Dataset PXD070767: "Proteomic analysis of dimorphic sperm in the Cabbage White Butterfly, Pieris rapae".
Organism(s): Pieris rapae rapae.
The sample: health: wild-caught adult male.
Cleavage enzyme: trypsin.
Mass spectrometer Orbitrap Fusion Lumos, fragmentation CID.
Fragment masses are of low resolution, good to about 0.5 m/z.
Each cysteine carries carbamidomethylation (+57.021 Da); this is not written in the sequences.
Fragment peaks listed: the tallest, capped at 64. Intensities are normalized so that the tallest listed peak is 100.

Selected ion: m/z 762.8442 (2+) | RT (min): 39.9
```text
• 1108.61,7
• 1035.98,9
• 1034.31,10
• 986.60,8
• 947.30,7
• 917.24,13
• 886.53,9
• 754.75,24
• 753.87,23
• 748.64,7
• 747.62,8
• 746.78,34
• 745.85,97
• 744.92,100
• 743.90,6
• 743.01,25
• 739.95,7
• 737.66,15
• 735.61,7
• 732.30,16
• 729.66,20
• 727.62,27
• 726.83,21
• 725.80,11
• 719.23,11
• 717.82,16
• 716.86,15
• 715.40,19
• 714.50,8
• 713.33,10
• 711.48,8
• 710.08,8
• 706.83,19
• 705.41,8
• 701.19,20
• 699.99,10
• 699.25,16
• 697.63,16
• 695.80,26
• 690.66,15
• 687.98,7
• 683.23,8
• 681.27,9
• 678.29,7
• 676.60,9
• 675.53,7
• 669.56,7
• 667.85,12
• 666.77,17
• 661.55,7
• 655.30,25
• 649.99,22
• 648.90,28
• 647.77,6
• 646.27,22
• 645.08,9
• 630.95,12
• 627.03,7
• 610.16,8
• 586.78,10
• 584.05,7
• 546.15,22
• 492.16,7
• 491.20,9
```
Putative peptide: TNQFSACAVNNNGK
Match probability: 0.99
Other possibilities: none found
Modified residues: only the fixed ones
Elemental formula: C61H97N21O23S
Calculated mass: 1523.6787 Da
Mass error: -3.2 ppm
Backbone bonds with an ion: 4 of 13
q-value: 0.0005
Precursor neutral mass: 1523.674 Da
Ions assigned: 655.30 (y12^2+) | 753.87 (precursor-H2O^2+) | 546.15 (y5) | 1034.31 (y10) | 491.20 (b4) | 947.30 (y9)